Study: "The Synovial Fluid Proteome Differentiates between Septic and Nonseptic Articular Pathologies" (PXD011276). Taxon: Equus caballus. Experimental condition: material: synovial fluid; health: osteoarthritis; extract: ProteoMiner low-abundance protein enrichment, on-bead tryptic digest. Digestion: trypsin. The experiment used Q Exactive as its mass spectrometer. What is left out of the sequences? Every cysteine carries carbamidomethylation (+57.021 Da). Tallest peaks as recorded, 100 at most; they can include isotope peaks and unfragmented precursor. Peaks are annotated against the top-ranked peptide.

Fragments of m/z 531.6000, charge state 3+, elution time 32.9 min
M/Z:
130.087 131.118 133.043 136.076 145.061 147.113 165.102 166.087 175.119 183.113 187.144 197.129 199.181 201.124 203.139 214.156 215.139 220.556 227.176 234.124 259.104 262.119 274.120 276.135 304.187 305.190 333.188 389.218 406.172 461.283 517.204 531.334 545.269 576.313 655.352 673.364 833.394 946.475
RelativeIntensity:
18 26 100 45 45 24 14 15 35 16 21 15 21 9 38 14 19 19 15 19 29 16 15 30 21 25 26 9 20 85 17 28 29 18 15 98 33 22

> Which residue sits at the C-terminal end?
The residue is lysine (K).

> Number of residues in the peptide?
Number of residues: 14.

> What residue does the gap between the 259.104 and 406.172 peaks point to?
Here the gap is 147.068, a match for phenylalanine (F) with its residue mass of 147.068.

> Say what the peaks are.
ion	m/z
y1 +K	147.113
y4 +GTR	461.283
y5 +D	576.313
y6 +P	673.364
y7 +C	833.394
y8 +L	946.475
b2 +SG	145.061
b3 +N	259.104
b4 +F	406.172
y1-17	130.087
y6-18	655.352
b5-17	517.204
int. LL-28	199.181
int. LL	227.176
int. NF-28	234.124
int. NF	262.119
int. LC	274.120
int. FQ	276.135
int. FQL	389.218
immonium C(cam)	133.043

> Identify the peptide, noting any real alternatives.
SGNFQLLCPDGTRK
Estimated confidence: high, 99%
Could also be: none close